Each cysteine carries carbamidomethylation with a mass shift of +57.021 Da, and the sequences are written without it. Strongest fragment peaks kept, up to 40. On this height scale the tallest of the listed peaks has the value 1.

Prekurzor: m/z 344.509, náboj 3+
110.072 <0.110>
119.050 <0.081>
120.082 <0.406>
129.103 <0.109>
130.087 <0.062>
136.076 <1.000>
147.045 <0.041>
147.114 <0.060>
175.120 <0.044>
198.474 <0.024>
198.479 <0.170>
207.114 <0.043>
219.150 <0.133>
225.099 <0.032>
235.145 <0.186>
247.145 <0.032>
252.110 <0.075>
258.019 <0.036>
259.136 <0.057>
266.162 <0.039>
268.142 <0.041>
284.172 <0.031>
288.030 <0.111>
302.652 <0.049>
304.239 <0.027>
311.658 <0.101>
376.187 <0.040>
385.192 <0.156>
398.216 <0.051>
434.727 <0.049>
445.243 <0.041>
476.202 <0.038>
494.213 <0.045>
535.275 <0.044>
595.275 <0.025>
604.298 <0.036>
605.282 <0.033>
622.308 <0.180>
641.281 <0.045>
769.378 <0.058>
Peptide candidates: {"YVFSHNHK": "secure, 99%"}
Theoretical neutral mass: 1030.4985 Da; Matched intensity: 80%; Backbone bonds with an ion: 7 of 7; Protein match: Aldehyde dehydrogenase family 3 member A2 (ALDH3A2, P51648); Position in protein: 362-369; Taxon: Homo sapiens; Precursor neutral mass: 1030.505 Da; Order taken from the database: none
Identified fragments:
110.072 <0.110> <imm. H>
119.050 <0.081> <unknown>
120.082 <0.406> <imm. F>
129.103 <0.109> <y1-H2O>
130.087 <0.062> <y1-NH3>
136.076 <1.000> <imm. Y>
147.045 <0.041> <unknown>
147.114 <0.060> <y1>
175.120 <0.044> <unknown>
198.474 <0.024> <unknown>
198.479 <0.170> <unknown>
207.114 <0.043> <unknown>
219.150 <0.133> <int(VF-CO)>
225.099 <0.032> <int(SH)>
235.145 <0.186> <a2>
247.145 <0.032> <int(VF)>
252.110 <0.075> <int(HN)>
258.019 <0.036> <unknown>
259.136 <0.057> <unknown>
266.162 <0.039> <y2-H2O>
268.142 <0.041> <y4++>
284.172 <0.031> <y2>
288.030 <0.111> <unknown>
302.652 <0.049> <y5-H2O++>
304.239 <0.027> <unknown>
311.658 <0.101> <y5++>
376.187 <0.040> <y6-H2O++>
385.192 <0.156> <y6++>
398.216 <0.051> <y3>
434.727 <0.049> <y7++>
445.243 <0.041> <unknown>
476.202 <0.038> <int(SHNH)>
494.213 <0.045> <unknown>
535.275 <0.044> <y4>
595.275 <0.025> <unknown>
604.298 <0.036> <y5-H2O>
605.282 <0.033> <y5-NH3>
622.308 <0.180> <y5>
641.281 <0.045> <unknown>
769.378 <0.058> <y6>

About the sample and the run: This one is from Homo sapiens. Recorded for this sample: strain: HEK293; material: cells; fraction: 13. Ion dissociation was performed by HCD.